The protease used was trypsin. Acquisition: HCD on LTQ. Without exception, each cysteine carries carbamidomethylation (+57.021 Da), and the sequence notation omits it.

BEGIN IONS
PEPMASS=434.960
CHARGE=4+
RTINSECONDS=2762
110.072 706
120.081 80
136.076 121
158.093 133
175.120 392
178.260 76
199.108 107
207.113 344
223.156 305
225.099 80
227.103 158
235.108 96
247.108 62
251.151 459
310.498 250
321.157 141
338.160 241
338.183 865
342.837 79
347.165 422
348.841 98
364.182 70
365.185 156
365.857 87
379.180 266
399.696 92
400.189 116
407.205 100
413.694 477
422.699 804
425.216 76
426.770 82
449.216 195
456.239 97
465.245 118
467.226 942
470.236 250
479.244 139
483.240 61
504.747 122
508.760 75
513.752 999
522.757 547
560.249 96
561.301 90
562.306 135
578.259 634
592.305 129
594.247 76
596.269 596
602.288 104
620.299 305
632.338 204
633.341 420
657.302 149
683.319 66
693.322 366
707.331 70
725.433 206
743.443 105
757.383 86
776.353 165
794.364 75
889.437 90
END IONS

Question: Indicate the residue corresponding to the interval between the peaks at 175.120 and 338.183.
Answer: It works out to 163.063, which fits tyrosine (Y) (residue mass 163.063).

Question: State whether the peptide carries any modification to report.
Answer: No, there is none to report.

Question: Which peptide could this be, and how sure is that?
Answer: {"HLMTHHSLSPEEYR": "99%"}

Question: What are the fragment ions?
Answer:
110.072 → immonium H
136.076 → immonium Y
158.093 → y1-NH3
175.120 → y1
199.108 → int. PE-CO
223.156 → a2
225.099 → int. HS
227.103 → int. PE
251.151 → b2
321.157 → y2-NH3
338.160 → y5-H2O(2+)
338.183 → y2
347.165 → y5(2+)
348.841 → b9(3+)
364.182 → b3-H2O
379.180 → b6(2+)
413.694 → b7-H2O(2+)
422.699 → b7(2+)
425.216 → int. HSLS
449.216 → y3-H2O
467.226 → y3
470.236 → b8-H2O(2+)
479.244 → b8(2+)
483.240 → b4
513.752 → b9-H2O(2+)
522.757 → b9(2+)
578.259 → y4-H2O
592.305 → a5
596.269 → y4
602.288 → b5-H2O
620.299 → b5
693.322 → y5

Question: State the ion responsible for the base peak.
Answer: Ion: b9-H2O(2+). m/z: 513.752. Corresponds to the first 9 residues (HLMTHHSLS), charge 2+ after loss of water.

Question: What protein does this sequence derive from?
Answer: Transcriptional regulatory protein RosR (rosR, Q52741), residues 92 to 105.

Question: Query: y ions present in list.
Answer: y1, y2, y3, y4 and y5.